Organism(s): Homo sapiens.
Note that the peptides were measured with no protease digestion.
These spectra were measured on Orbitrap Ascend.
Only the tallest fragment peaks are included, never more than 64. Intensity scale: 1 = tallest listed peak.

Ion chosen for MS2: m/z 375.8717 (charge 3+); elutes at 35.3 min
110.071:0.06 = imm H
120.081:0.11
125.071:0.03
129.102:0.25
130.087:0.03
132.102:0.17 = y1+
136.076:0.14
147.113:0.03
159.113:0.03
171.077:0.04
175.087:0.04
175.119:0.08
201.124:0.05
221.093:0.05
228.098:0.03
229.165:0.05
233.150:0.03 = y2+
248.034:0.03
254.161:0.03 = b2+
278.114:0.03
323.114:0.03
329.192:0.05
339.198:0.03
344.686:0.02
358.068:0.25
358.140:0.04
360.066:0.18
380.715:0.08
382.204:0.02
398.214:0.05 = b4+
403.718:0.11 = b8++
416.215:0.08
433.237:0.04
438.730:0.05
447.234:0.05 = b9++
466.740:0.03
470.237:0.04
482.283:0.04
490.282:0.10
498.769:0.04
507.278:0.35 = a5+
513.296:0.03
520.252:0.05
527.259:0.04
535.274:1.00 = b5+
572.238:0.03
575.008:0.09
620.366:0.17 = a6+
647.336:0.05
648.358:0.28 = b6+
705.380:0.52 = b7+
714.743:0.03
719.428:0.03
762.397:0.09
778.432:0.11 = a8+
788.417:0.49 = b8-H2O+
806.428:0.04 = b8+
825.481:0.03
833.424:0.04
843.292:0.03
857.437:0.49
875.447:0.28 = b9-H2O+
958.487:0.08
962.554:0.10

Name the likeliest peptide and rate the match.
RPGSHLGTSTL, 99%

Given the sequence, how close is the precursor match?
Theory gives m/z 375.8719; the error is then -0.5 ppm.